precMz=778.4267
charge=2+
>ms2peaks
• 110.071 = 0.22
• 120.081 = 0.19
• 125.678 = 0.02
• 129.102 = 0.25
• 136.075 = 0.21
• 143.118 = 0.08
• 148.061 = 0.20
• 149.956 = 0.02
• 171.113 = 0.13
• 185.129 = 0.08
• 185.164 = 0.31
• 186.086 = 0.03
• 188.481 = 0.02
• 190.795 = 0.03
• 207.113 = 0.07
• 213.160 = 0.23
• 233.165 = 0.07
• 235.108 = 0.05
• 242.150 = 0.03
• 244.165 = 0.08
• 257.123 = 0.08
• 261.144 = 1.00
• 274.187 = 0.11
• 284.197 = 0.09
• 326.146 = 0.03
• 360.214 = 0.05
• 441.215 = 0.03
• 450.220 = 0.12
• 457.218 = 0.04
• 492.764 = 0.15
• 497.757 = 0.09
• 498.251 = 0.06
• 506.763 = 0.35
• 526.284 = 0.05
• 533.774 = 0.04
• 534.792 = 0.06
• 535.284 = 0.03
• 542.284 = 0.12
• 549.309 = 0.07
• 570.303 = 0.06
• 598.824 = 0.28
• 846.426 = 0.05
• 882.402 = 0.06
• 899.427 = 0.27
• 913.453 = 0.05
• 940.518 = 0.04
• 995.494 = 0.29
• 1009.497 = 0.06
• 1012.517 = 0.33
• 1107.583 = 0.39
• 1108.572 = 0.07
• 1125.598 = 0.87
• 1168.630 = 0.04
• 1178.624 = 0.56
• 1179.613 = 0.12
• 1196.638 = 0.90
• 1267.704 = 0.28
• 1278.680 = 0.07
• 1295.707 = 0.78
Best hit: QGASVARNDILAVIE (99%)
Formula: C66H114N20O23
Mass error: +1.5 ppm
Bond coverage: 8 of 14
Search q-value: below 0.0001
Protein: Biotin carboxyl carrier protein of putative acetyl-CoA/ propionyl-CoA carboxylase (accA, A0A060HPY2)
Species: Nitrososphaera viennensis
Observed mass: 1554.839 Da
Residues whose order the peaks leave open: Q1-G2, S4-D9
Annotation: 143.118 is VA-CO internal, 148.061 is y1+, 171.113 is VA internal, 185.129 is LA internal, 185.164 is VI-CO internal, 186.086 is b2+, 213.160 is VI internal, 257.123 is b3+, 261.144 is y2+, 284.197 is LAV internal, 326.146 is b4-H2O+, 360.214 is y3+, 441.215 is b9-H2O++, 450.220 is b9++, 457.218 is ARND internal, 497.757 is b10-H2O++, 498.251 is b10-NH3++, 506.763 is b10++, 598.824 is b12++, 882.402 is b9-NH3+, 899.427 is b9+, 995.494 is b10-NH3+, 1012.517 is b10+, 1107.583 is b11-H2O+, 1108.572 is b11-NH3+, 1125.598 is b11+, 1178.624 is b12-H2O+, 1179.613 is b12-NH3+, 1196.638 is b12+, 1267.704 is a13+, 1278.680 is b13-NH3+, 1295.707 is b13+

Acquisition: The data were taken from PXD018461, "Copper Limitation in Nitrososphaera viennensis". Organism(s): Nitrososphaera viennensis EN76. Experimental condition: strain: EN76; material: cells; treatment: copper limitation (TETA chelator); time: 13 days; extract: TRIzol protein extract. The protease here was trypsin. Instrument of acquisition: Q Exactive Plus. Multiply charged fragments may be listed at their singly charged m/z, since the data were charge-deconvoluted.